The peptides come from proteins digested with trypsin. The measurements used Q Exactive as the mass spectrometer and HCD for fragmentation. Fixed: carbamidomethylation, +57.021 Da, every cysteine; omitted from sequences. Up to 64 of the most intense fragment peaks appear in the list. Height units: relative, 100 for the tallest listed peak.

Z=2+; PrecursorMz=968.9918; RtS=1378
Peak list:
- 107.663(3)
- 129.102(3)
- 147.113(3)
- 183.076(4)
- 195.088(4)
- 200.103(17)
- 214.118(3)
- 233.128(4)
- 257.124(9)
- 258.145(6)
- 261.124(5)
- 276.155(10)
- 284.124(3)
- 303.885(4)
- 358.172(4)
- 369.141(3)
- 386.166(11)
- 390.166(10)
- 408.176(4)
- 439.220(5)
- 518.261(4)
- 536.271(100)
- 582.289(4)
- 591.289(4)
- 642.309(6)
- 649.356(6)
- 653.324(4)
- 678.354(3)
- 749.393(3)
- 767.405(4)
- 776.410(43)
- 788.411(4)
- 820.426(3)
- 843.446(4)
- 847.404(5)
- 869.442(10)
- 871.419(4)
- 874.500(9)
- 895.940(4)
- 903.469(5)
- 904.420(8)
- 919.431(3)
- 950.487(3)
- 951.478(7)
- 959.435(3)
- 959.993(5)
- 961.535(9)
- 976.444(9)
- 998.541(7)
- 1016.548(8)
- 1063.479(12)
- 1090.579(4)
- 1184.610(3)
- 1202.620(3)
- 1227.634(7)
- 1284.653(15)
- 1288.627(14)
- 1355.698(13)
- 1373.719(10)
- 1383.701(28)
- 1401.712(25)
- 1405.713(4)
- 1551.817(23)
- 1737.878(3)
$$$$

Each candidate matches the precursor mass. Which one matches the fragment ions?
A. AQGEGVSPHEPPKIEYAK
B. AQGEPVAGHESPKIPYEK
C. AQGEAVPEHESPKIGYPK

Answer: B
Matching the b and y ions to the spectrum gives 9 for A, 27 for B and 13 for C.

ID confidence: secure
Ions assigned:
- 147.113: y1
- 276.155: y2
- 439.220: y3
- 536.271: y4
- 649.356: y5
- 874.500: y7
- 961.535: y8
- 1090.579: y9
- 1227.634: y10
- 1284.653: y11
- 1355.698: y12
- 678.354: y12++
- 1551.817: y14
- 776.410: y14++
- 1737.878: y16
- 869.442: y16++
- 200.103: b2
- 257.124: b3
- 386.166: b4
- 582.289: b6
- 653.324: b7
- 847.404: b9
- 976.444: b10
- 1063.479: b11
- 1288.627: b13
- 1401.712: b14
- 895.940: b17++
- 129.102: y1-H2O
- 258.145: y2-H2O
- 518.261: y4-H2O
- 767.405: y14-H2O++
- 183.076: b2-NH3
- 369.141: b4-NH3
- 1383.701: b14-H2O
- 358.172: a4
- 1373.719: a14
- 959.993: precursor-H2O++
- 195.088: internal-GH
- 233.128: internal-PY-CO
- 261.124: internal-PY
- 284.124: internal-GEP
- 390.166: internal-PYE
- 591.289: internal-PVAGHE